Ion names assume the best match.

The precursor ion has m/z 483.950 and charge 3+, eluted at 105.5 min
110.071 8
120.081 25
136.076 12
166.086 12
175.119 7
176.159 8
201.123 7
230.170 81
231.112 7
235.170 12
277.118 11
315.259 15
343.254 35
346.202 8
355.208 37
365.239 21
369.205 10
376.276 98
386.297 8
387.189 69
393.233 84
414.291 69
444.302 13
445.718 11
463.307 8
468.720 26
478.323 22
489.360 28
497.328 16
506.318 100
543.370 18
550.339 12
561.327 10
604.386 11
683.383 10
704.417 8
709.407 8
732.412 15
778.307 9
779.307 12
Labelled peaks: 136.076 immonium Y; 230.170 intact tag; 365.239 a(1); 376.276 y(1); 393.233 b(1); 478.323 a(2); 489.360 y(2); 506.318 b(2); 604.386 y(3); 704.417 a(4); 732.412 b(4)
Peptide call: [+229.1629]-YLPENDLK[+229.1629] (0.99)
PTMs: a TMT 6/10/11-plex tag on the N-terminus and a TMT 6/10/11-plex tag on K8
Formula: C61[13C]8H110N12[15N]2O19
Cleavages seen: 6 of 7
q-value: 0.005
Residues whose order the peaks leave open: P3-E4

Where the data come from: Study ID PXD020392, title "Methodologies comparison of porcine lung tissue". The biological material was derived from Sus scrofa domesticus. Experimental condition: material: lung tissue; tmt mix: control and hydrogen sulfide inhalation lung samples; fraction: fraction 4. Proteins were cut into peptides with trypsin. Fragmentation by HCD; spectra measured on Orbitrap Fusion Lumos.